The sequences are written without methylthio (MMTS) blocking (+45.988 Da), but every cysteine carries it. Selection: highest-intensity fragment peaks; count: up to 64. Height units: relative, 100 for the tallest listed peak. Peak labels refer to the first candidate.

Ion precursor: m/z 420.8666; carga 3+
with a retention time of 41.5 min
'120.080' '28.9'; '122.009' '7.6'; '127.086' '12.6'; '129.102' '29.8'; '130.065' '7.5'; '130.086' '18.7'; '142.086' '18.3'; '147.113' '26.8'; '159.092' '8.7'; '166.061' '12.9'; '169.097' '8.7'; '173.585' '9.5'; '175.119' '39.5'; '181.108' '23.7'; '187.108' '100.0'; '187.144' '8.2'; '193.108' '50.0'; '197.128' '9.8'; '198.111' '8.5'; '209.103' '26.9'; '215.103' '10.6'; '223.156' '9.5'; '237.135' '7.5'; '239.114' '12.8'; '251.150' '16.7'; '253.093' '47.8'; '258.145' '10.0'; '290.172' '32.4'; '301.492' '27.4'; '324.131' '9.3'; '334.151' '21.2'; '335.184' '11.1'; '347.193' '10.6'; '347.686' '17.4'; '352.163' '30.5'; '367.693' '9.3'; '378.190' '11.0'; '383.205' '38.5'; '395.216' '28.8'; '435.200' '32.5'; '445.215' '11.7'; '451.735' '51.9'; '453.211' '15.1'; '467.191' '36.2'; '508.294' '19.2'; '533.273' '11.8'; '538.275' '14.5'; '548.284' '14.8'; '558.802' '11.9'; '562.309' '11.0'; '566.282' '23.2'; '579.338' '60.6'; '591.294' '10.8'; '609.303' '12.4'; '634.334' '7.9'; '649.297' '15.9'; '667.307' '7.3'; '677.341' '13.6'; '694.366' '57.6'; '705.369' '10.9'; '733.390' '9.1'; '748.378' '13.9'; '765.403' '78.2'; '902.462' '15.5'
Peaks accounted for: 122.009: a1 | 129.102: y1-18 | 130.086: y1-17 | 147.113: y1 | 159.092: immonium W | 258.145: y2-18 | 347.193: y3 | 533.273: y4 | 733.390: y6
Candidate sequences:
- CQLHTVWAEK - fairly high, 90%
Formula: C55H85N15O15S2 | Calculated monoisotopic mass: 1259.5791 Da | Error: -0.9 ppm | Bond coverage: 4 of 9 | Precursor neutral mass: 1259.578 Da

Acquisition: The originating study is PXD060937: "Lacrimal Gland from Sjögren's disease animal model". Material from Mus musculus was analysed. Experimental condition: material: lacrimal gland; strain: BALB/c; health: healthy control; time: 38 weeks of age; extract: urea lysate, S-Trap tryptic digest. Proteins were proteolysed with trypsin. MS2 spectra: HCD, acquired on Orbitrap Fusion ETD.